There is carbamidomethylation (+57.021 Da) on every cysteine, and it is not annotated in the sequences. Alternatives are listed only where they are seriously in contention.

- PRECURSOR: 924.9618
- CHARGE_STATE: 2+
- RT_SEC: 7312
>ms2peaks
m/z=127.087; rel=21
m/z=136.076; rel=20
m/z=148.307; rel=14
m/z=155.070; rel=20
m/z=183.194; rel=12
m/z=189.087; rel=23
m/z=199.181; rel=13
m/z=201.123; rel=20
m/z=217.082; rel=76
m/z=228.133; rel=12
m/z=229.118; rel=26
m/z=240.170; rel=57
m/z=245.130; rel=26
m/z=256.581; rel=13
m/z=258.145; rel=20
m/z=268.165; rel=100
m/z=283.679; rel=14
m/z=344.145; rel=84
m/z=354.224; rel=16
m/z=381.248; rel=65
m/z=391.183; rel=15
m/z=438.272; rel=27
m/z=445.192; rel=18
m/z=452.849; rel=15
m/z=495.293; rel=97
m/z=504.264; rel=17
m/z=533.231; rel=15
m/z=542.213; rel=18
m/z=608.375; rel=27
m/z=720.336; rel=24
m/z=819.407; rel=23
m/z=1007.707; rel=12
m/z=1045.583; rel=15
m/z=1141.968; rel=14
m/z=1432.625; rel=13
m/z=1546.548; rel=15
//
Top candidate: SEIDDLMLLVTDLDEK
Chance of being right: 0.90
Alternative assignments: none found
PTMs: none
Calculated mass: 1847.9074 Da
Precursor error: +0.9 ppm
Matched intensity: 33%
Backbone bonds with an ion: 7 of 15
Protein: Intracellular protein transport protein USO1 (USO1, P25386)
Position in protein: 1739-1754
Organism: Saccharomyces cerevisiae
Residues the ladder does not order: S1-E2, I3-D4, D5-M7, T11-D12, D14-K16
Peak labels: 189.087 (a2); 217.082 (b2); 258.145 (y2-H2O); 344.145 (internal IDD); 391.183 (y3); 445.192 (b4); 504.264 (y4); 542.213 (b5-H2O); 720.336 (y6); 819.407 (y7); 1045.583 (y9)

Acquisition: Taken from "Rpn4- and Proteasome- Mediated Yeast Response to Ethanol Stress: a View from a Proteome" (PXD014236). Sample species: Saccharomyces cerevisiae. Baker's yeast strains (wild type, RPN4 deletion, and reduced-proteasome PRE1 promoter mutant) were exposed briefly to ethanol. The proteomes were compared to see how the ubiquitin-proteasome system and Rpn4 shape the ethanol stress response. The peptides result from digestion with trypsin. Instrument: Q Exactive HF.